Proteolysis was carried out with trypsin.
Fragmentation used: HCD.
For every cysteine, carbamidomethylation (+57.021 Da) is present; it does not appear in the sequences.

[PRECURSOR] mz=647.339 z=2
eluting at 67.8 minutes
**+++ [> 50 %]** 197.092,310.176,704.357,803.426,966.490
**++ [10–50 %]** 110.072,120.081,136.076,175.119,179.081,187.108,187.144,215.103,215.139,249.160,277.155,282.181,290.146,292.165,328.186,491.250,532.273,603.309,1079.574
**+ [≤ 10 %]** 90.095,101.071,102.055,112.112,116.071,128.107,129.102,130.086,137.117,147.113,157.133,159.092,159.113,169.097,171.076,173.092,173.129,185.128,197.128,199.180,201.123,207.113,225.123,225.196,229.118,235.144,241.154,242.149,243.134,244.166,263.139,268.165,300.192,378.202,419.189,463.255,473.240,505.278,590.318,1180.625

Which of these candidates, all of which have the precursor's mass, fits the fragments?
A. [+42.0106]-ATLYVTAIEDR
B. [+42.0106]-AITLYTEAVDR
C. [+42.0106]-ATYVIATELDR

Option A, [+42.0106]-ATLYVTAIEDR.

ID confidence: confident
Peak labels: y1 (175.119), y2 (290.146), y3 (419.189), y4 (532.273), y5 (603.309), y6 (704.357), y7 (803.426), y8 (966.490), y9 (1079.574), y10 (1180.625), b2 (215.103), b3 (328.186), b4 (491.250), b5 (590.318), b2-18 (197.092), b3-18 (310.176), b4-18 (473.240), a2 (187.108), a3 (300.192), a4 (463.255), int AI-28 (157.133), int TA (173.092), int VT-28 (173.129), int AI (185.128), int TL-28 (187.144), int TL-18 (197.128), int VT (201.123), int TL (215.139), int IE-18 (225.123), int YV-28 (235.144), int IE (243.134), int LY-28 (249.160), int YV (263.139), int LY (277.155), int TLY (378.202), Imm-E (102.055), Imm-Y (136.076)